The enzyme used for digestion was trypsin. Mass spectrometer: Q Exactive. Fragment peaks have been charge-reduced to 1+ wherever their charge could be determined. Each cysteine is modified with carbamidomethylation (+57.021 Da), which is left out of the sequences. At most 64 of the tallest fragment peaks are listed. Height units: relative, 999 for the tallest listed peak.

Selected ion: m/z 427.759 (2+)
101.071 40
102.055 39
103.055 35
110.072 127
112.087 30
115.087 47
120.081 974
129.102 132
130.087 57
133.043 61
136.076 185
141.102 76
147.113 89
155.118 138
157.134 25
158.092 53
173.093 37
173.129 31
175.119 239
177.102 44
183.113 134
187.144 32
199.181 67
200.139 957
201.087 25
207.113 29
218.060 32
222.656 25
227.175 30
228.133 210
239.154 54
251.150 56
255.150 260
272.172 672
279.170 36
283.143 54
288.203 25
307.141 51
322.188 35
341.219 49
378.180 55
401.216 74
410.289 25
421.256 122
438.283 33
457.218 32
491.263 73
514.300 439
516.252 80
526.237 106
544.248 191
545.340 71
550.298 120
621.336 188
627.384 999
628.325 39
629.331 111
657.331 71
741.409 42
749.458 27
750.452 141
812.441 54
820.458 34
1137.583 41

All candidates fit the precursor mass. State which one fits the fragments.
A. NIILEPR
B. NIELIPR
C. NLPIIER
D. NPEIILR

Option A. Matches among the b and y ions: 7 for A, 4 for B, 3 for C and 2 for D.

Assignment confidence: 99%
Fragment assignments:
102.055	imm(E)
112.087	imm(R-NH3)
158.092	y1-NH3
175.119	y1
199.181	int. II-CO
200.139	a2
227.175	int. II
228.133	b2
272.172	y2
341.219	b3
401.216	y3
514.300	y4
627.384	y5